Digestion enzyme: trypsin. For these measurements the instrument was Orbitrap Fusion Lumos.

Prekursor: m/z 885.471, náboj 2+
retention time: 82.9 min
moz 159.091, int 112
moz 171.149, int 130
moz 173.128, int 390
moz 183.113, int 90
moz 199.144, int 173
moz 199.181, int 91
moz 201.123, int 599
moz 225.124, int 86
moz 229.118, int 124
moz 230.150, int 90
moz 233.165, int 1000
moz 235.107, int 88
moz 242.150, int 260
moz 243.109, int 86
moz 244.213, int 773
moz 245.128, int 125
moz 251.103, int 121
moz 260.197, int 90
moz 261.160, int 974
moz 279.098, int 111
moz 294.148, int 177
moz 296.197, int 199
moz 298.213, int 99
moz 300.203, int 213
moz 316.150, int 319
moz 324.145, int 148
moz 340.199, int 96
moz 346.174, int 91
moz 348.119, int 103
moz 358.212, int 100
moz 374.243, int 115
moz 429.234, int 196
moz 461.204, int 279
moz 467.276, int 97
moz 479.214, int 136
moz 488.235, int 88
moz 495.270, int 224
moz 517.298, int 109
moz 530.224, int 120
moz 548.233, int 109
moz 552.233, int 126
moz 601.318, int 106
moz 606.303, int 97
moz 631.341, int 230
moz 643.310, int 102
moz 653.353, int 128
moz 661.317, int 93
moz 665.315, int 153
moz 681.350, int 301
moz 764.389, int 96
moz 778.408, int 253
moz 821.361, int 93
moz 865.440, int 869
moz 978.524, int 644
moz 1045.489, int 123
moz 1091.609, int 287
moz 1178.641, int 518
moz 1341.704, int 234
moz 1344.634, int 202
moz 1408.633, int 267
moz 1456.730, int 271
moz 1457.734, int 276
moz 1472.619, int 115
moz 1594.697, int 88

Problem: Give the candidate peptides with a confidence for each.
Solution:
1. LSIDYSLLSFNQELK - 99%

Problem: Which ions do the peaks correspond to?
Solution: y2 at 260.197; y4 at 517.298; y5 at 631.341; y6 at 778.408; y7 at 865.440; y8 at 978.524; y9 at 1091.609; y10 at 1178.641; y11 at 1341.704; y12 at 1456.730; b2 at 201.123; b4 at 429.234; b2-H2O at 183.113; b3-H2O at 296.197; b6-H2O at 661.317; a2 at 173.128; int(SID) at 316.150; int(SIDY) at 479.214; y12 isotope at 1457.734